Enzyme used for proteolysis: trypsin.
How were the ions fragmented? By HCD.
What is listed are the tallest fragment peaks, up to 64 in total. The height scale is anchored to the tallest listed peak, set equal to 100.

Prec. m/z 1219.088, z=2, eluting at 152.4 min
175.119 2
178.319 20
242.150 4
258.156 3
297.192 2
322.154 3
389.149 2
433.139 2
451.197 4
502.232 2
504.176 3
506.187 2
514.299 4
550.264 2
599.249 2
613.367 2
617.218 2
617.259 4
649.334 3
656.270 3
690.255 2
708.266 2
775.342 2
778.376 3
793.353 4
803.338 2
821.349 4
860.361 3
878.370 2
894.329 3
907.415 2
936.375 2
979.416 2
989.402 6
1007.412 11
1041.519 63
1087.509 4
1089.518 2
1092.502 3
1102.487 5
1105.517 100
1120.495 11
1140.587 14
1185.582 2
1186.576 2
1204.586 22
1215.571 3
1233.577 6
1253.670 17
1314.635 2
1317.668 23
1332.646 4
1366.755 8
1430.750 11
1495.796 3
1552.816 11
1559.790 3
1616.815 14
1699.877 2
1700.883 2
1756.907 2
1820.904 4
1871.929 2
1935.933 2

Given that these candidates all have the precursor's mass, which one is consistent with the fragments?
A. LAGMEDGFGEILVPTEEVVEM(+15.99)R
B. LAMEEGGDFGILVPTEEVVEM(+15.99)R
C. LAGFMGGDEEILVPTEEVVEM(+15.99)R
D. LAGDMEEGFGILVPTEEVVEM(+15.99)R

A - LAGMEDGFGEILVPTEEVVEM(+15.99)R.

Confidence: 0.99
Peak assignments: 175.119 = y1 | 322.154 = y2 | 451.197 = y3 | 550.264 = y4 | 649.334 = y5 | 778.376 = y6 | 907.415 = y7 | 1105.517 = y9 | 1204.586 = y10 | 1317.668 = y11 | 1430.750 = y12 | 1559.790 = y13 | 1616.815 = y14 | 1820.904 = y16 | 1935.933 = y17 | 242.150 = b3 | 502.232 = b5 | 617.259 = b6 | 821.349 = b8 | 878.370 = b9 | 1007.412 = b10 | 1120.495 = b11 | 1233.577 = b12 | 1332.646 = b13 | 258.156 = y2-CH4SO | 1041.519 = y9-CH4SO | 1087.509 = y9-H2O | 1140.587 = y10-CH4SO | 1186.576 = y10-H2O | 1253.670 = y11-CH4SO | 1366.755 = y12-CH4SO | 1495.796 = y13-CH4SO | 1552.816 = y14-CH4SO | 1699.877 = y15-CH4SO | 1756.907 = y16-CH4SO | 1871.929 = y17-CH4SO | 599.249 = b6-H2O | 656.270 = b7-H2O | 803.338 = b8-H2O | 860.361 = b9-H2O | 989.402 = b10-H2O | 1102.487 = b11-H2O | 1215.571 = b12-H2O | 1314.635 = b13-H2O | 793.353 = a8 | 979.416 = a10 | 1092.502 = a11 | 389.149 = int(AGME) | 433.139 = int(GMED) | 1700.883 = y15-CH4SO M+1